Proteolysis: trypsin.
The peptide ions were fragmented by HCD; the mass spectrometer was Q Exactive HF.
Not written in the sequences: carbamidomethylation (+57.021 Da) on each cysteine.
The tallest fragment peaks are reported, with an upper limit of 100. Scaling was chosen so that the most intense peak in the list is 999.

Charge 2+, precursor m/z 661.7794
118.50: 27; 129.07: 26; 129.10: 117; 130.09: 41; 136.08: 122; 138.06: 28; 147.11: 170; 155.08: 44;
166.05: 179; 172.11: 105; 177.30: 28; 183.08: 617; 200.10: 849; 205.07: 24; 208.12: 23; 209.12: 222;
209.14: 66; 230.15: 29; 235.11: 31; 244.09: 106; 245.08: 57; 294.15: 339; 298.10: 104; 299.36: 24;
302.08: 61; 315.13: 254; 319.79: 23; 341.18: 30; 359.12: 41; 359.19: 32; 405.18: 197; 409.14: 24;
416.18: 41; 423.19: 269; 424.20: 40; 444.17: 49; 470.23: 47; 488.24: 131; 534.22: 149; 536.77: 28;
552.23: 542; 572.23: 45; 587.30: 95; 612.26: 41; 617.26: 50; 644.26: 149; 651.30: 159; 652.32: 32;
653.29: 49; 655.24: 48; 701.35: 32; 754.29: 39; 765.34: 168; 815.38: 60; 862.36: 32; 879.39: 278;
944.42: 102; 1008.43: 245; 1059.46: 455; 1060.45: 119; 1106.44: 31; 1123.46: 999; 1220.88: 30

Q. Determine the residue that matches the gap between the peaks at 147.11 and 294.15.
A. Spacing 147.04 -> methionine (M) with oxidation, residue mass 147.04.

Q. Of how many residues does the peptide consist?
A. It contains 11 residues.

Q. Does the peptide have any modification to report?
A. Yes: oxidation on M10.

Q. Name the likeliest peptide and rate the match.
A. AQDENNVEEM(ox)K (confidence 0.99)

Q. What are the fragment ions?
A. 1123.46 (y9) | 200.10 (b2) | 183.08 (b2-17) | 552.23 (y4) | 1059.46 (y9-64) | 294.15 (y2) | 879.39 (y7) | 423.19 (y3) | 315.13 (b3) | 1008.43 (y8) | 405.18 (y3-18) | 147.11 (y1) | 765.34 (y6) | 651.30 (y5) | 534.22 (y4-18) | 488.24 (y4-64) | 129.10 (y1-18) | 244.09 (int. QD) | 172.11 (a2) | 298.10 (b3-17) | 587.30 (y5-64) | 815.38 (y7-64) | 245.08 (int. DE) | 617.26 (y10-18^2+) | 444.17 (b4) | 655.24 (b6-17) | 416.18 (a4) | 359.12 (int. DEN) | 130.09 (y1-17) | 359.19 (y3-64) | 862.36 (y7-17) | 701.35 (y6-64) | 230.15 (y2-64)